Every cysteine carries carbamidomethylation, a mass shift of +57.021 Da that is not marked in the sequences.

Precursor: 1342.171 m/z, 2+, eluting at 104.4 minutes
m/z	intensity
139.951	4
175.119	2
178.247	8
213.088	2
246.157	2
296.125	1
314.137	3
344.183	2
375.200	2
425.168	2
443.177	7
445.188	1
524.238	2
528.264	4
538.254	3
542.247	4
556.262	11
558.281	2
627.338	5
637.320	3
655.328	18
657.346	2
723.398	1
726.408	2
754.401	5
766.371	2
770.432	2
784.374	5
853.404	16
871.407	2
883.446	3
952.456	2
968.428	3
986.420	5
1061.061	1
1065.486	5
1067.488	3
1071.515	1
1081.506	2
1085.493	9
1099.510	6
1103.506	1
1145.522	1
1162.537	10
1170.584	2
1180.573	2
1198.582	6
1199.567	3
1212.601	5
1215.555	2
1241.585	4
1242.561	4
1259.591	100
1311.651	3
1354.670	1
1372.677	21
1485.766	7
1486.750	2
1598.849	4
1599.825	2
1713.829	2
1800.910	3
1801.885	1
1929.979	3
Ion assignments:
m/z 175.119: y(1)
m/z 213.088: PD internal
m/z 246.157: y(2)
m/z 296.125: PDT-H2O internal
m/z 314.137: PDT internal
m/z 344.183: TEL internal
m/z 375.200: y(3)
m/z 443.177: PDTE internal
m/z 524.238: b(5)-H2O
m/z 542.247: b(5)
m/z 556.262: PDTEL internal
m/z 627.338: a(6)
m/z 637.320: b(6)-H2O
m/z 655.328: b(6)
m/z 726.408: a(7)
m/z 754.401: b(7)
m/z 853.404: y(7)
m/z 883.446: b(8)
m/z 952.456: b(9)-H2O
m/z 968.428: y(8)
m/z 1065.486: y(9)
m/z 1067.488: b(10)-H2O
m/z 1085.493: b(10)
m/z 1145.522: y(10)-NH3
m/z 1162.537: y(10)
m/z 1170.584: a(11)
m/z 1180.573: b(11)-H2O
m/z 1198.582: b(11)
m/z 1241.585: y(11)-H2O
m/z 1242.561: y(11)-NH3
m/z 1259.591: y(11)
m/z 1311.651: b(12)
m/z 1354.670: y(12)-H2O
m/z 1372.677: y(12)
m/z 1485.766: y(13)
m/z 1598.849: y(14)
m/z 1800.910: y(16)
m/z 1929.979: y(17)
Rank 1: VPDTELVESDLILPPPDTTFEEAR (prob. 0.99)
Molecular formula: C119H187N27O43
Neutral mass: 2682.327 Da

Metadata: The sample material stems from Moorella thermoacetica ATCC 39073. The digesting enzyme was trypsin. The measurements used Orbitrap Fusion Lumos as the mass spectrometer and HCD for fragmentation.